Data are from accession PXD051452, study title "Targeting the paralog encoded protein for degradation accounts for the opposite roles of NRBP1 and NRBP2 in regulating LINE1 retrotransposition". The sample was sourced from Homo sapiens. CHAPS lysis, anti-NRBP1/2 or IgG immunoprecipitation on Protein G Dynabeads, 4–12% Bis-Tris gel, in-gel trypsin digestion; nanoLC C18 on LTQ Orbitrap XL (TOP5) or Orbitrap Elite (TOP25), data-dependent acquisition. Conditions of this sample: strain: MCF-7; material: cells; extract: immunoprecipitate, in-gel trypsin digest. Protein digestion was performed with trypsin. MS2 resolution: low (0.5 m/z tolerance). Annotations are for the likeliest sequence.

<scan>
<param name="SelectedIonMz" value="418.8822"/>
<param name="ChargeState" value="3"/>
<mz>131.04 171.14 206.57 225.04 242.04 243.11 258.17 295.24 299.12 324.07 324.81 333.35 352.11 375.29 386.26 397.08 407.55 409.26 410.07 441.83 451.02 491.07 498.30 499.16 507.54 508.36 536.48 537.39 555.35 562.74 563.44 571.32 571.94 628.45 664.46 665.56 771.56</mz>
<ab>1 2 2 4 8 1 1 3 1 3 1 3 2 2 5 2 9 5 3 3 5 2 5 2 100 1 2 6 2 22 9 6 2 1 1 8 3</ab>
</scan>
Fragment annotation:
771.56: y6
386.26: y6++
451.02: y7++
507.54: y8++
571.32: y9++
242.04: b2
441.83: y7-H2O++
498.30: y8-H2O++
225.04: b2-NH3
562.74: y9-NH3++ or y9-H2O++
Call: LQLEE(me)TDHQK (confidence 0.70) or LQLE(me)ETDHQK (confidence 0.15) or another sequence or form (confidence 0.15)
Positional isomers that this scan does not fully resolve.
Species: Homo sapiens